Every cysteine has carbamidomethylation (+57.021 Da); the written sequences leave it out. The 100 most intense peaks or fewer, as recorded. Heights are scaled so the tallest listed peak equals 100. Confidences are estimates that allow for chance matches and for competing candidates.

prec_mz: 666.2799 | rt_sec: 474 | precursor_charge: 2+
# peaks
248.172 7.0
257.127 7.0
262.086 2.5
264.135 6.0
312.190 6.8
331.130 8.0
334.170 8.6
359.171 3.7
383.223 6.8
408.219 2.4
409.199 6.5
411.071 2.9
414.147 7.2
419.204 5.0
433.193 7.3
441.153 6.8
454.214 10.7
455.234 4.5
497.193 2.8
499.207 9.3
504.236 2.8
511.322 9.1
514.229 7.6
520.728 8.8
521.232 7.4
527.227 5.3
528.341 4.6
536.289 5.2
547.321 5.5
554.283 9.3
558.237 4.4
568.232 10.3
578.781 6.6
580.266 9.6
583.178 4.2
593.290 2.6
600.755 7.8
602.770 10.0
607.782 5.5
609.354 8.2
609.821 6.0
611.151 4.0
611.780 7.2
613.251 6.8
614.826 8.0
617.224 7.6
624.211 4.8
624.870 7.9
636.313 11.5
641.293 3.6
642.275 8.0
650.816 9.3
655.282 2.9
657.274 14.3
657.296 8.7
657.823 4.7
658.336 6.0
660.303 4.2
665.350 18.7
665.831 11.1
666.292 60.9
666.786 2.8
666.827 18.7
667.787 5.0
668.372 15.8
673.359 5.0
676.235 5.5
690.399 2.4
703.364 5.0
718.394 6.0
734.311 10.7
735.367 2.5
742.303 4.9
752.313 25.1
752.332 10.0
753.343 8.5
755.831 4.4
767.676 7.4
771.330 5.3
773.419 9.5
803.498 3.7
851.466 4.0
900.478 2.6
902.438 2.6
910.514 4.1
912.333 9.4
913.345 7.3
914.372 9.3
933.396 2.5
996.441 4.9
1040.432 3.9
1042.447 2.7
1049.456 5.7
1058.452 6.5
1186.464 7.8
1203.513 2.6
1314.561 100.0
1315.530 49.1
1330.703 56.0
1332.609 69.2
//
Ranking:
1. QYKCPSCCTK	0.90
Calculated mass: 1330.5468 Da; Cleavages seen: 5 of 9; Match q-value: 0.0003; Protein's organism: Arabidopsis thaliana; Measured neutral mass: 1330.545 Da
Fragment matches: 264.14 (a(2)), 520.73 (y(8)^2+), 521.23 (y(8)^2+ isotope), 568.23 (y(4)), 580.27 (b(4)), 657.27 (prec-18^2+), 660.30 (b(5)-17), 666.29 (prec^2+), 734.31 (y(6)-18), 752.31 (y(6)), 912.33 (y(7)), 913.35 (y(7) isotope), 1040.43 (y(8)), 1186.46 (y(9)-17), 1203.51 (y(9))

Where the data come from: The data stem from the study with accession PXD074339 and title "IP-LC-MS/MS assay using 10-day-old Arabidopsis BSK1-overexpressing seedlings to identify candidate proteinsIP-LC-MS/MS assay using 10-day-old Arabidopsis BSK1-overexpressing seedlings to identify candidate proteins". Origin (species): Arabidopsis thaliana. Experimental condition: material: seedlings; time: 10 days; extract: anti-GFP immunoprecipitation. Digestion protease: trypsin. Acquisition: CID on timsTOF Pro.